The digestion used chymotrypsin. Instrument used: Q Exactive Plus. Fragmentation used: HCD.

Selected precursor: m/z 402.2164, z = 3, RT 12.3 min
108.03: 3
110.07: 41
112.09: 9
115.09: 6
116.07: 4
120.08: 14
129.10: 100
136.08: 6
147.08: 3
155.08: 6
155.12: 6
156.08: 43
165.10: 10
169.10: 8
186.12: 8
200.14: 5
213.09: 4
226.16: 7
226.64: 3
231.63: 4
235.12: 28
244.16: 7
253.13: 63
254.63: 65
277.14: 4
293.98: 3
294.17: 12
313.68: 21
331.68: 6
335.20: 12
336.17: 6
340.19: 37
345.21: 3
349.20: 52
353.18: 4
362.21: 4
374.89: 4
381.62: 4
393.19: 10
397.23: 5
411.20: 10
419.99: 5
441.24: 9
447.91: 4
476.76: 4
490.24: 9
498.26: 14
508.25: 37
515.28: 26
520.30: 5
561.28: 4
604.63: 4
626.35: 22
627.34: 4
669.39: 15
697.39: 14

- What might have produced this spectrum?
  RHFGKAPGTPH
Assignment confidence: 99%

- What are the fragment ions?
  156.08 = y1 | 253.13 = y2 | 411.20 = y4 | 508.25 = y5 | 254.63 = y5^2 | 294.17 = b2 | 441.24 = b3 | 498.26 = b4 | 626.35 = b5 | 313.68 = b5^2 | 697.39 = b6 | 349.20 = b6^2 | 476.76 = b9^2 | 235.12 = y2-H2O | 336.17 = y3-H2O | 393.19 = y4-H2O | 490.24 = y5-H2O | 561.28 = y6-H2O | 277.14 = b2-NH3 | 340.19 = b6-H2O^2 | 669.39 = a6 | 155.08 = int. PG | 169.10 = int. AP | 186.12 = int. GK | 200.14 = int. KA | 353.18 = int. PGTP | 110.07 = imm(H) | 112.09 = imm(R-NH3) | 120.08 = imm(F)

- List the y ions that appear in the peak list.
  y1, y2, y4 and y5.

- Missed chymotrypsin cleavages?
  The count is 1, after F3.